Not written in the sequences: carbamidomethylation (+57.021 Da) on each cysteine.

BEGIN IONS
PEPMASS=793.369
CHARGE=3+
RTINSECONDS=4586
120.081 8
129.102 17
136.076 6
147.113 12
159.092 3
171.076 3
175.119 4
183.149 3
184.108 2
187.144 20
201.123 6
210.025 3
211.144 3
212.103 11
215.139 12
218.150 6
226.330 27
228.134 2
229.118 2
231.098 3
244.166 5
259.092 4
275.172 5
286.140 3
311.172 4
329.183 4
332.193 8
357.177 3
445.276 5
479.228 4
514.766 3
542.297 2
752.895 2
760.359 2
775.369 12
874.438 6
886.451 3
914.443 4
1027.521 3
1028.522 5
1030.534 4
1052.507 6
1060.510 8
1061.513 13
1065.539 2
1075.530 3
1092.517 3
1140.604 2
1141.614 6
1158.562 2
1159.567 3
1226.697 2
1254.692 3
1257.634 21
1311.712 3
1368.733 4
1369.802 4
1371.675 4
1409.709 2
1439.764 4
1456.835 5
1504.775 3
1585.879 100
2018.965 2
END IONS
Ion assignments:
| m/z | ion |
|---|---|
| 120.08 | F immonium |
| 129.10 | y1-H2O |
| 147.11 | y1 |
| 159.09 | W immonium |
| 231.10 | a2 |
| 244.17 | y2 |
| 259.09 | b2 |
| 1060.51 | y18 2+ |
| 1092.52 | y9 |
| 2018.97 | y17 |
Leading candidate: EETPGTEWEKVAQLCDFNPK 90%
Chemical formula: C104H156N26O36S
Calculated monoisotopic mass: 2377.0896 Da
From protein: Clathrin light chain B (Cltb, P08082)
Protein positions: 185-204
Neutral mass: 2377.085 Da
Order not shown by the fragments: P4-V11, A12-N18

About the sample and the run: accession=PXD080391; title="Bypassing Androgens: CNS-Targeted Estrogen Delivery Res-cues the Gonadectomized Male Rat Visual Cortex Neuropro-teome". Taxon: Rattus norvegicus. The sample: strain: Brown Norway; material: visual cortex. The digesting enzyme was trypsin. The spectra were recorded on Orbitrap Exploris 480.